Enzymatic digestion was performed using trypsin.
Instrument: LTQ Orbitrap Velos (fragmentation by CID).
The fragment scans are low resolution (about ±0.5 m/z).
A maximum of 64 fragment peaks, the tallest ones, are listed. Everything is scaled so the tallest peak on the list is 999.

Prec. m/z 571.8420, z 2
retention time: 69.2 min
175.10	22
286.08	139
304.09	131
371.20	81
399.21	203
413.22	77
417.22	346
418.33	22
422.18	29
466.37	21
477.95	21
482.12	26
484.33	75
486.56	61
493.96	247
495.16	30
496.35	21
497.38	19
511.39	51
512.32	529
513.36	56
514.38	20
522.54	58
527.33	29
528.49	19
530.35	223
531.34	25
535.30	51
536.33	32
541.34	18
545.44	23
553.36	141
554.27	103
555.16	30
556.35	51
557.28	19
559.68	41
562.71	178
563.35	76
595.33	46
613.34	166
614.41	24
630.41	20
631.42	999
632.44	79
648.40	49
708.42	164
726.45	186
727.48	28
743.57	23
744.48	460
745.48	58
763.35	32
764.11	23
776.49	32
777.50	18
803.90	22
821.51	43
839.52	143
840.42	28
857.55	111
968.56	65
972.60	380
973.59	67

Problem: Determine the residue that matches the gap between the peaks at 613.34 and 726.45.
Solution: The gap amounts to 113.11; the matching residue is leucine or isoleucine (L/I) at residue mass 113.08.

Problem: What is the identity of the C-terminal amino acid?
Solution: R, that is, arginine.

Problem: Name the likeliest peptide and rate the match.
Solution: AVDLITLIER
P(correct): 0.99

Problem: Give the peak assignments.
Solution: 175.10 [y1], 286.08 [b3], 304.09 [y2], 371.20 [a4], 399.21 [b4], 417.22 [y3], 418.33 [y3 isotope], 484.33 [a5], 512.32 [b5], 530.35 [y4], 531.34 [y4 isotope], 562.71 [p-H2O++], 595.33 [b6-H2O], 613.34 [b6], 631.42 [y5], 632.44 [y5 isotope], 708.42 [b7-H2O], 726.45 [b7], 744.48 [y6], 745.48 [y6 isotope], 821.51 [b8-H2O], 839.52 [b8], 857.55 [y7], 968.56 [b9], 972.60 [y8], 973.59 [y8 isotope]

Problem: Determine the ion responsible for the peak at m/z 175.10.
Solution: Ion y1 is the peak at m/z 175.10: the last residue (R), charge 1+.

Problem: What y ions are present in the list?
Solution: y1, y2, y3, y4, y5, y6, y7 and y8.

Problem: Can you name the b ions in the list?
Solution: b3, b4, b5, b6, b7, b8 and b9.

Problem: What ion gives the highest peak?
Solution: Peak m/z 631.42 -> y5: the last 5 residues (TLIER), charge 1+.